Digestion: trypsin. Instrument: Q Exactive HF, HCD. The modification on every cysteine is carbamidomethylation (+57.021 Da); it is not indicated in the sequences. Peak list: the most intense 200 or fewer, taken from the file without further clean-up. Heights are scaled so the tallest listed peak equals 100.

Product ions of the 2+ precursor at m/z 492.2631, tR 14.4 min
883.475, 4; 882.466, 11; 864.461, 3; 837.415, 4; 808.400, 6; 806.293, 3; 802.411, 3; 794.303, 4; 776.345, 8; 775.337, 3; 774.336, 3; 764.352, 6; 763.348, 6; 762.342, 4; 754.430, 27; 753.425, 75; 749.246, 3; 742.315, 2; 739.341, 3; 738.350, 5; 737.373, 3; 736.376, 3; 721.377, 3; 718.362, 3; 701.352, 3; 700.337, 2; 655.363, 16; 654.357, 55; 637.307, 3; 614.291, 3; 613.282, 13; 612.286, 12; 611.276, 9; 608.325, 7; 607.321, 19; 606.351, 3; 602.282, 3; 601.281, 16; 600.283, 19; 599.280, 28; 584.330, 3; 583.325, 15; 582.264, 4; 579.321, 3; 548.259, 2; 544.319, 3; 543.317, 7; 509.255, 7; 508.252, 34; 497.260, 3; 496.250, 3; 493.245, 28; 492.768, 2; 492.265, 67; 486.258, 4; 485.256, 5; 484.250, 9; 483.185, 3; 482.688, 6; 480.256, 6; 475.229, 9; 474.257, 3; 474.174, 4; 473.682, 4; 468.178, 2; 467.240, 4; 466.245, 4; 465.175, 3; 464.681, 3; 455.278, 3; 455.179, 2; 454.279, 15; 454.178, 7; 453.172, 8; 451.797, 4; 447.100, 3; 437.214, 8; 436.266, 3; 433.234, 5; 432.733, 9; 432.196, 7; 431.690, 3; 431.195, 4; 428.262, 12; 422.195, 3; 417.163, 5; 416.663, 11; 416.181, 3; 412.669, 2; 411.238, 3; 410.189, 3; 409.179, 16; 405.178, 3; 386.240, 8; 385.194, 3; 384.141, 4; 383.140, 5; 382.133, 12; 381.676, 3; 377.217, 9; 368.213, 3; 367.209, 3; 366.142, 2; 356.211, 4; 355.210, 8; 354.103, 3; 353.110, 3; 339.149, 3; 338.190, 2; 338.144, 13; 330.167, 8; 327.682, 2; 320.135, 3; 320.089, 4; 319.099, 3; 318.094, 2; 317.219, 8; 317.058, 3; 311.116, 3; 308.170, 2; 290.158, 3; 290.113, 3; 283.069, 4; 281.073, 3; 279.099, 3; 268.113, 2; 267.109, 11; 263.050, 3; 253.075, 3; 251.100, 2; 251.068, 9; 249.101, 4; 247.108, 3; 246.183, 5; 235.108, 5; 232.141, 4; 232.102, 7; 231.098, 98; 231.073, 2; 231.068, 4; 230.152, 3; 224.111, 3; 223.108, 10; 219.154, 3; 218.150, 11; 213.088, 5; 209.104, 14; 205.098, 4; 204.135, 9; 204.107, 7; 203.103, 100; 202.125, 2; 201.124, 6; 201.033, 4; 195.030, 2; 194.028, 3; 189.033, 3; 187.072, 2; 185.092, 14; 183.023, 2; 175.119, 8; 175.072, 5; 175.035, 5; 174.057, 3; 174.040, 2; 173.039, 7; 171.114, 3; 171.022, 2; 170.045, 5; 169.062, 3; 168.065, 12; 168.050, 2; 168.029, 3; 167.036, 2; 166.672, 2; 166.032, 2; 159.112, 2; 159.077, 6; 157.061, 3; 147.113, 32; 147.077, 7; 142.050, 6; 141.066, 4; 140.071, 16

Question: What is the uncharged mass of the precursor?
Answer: M = (m/z − 1.00728) × 2 = 982.512 Da.

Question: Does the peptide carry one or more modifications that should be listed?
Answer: No modifications to list.

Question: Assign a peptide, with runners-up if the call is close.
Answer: TEVAEHAVK (very high, 99%)

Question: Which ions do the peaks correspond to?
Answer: y1 147.113, int. VA 171.114, a2 203.103, a2 iso1 204.107, int. HA 209.104, b2-H2O 213.088, b2 231.098, b2 iso1 232.102, y2 246.183, int. EH-H2O 249.101, int. EH 267.109, int. EH iso1 268.113, int. HAV 308.170, y3 317.219, int. AEH-H2O 320.135, y6++ 327.682, b3 330.167, int. AEH 338.144, int. AEH iso1 339.149, y7-H2O++ 368.213, y7++ 377.217, y8-H2O++ 432.733, y8-H2O++ iso1 433.234, y4-H2O 436.266, int. VAEH 437.214, y4 454.279, y4 iso1 455.278, parent++ 492.265, parent++ iso1 492.768, y5 583.325, y5 iso1 584.330, y6 654.357, y6 iso1 655.363, b7 738.350, y7 753.425, y7 iso1 754.430, b8 837.415, y8-H2O 864.461, y8 882.466, y8 iso1 883.475

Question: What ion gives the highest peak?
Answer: The m/z 203.103 peak is a2, meaning the first 2 residues (TE), charge 1+, minus CO.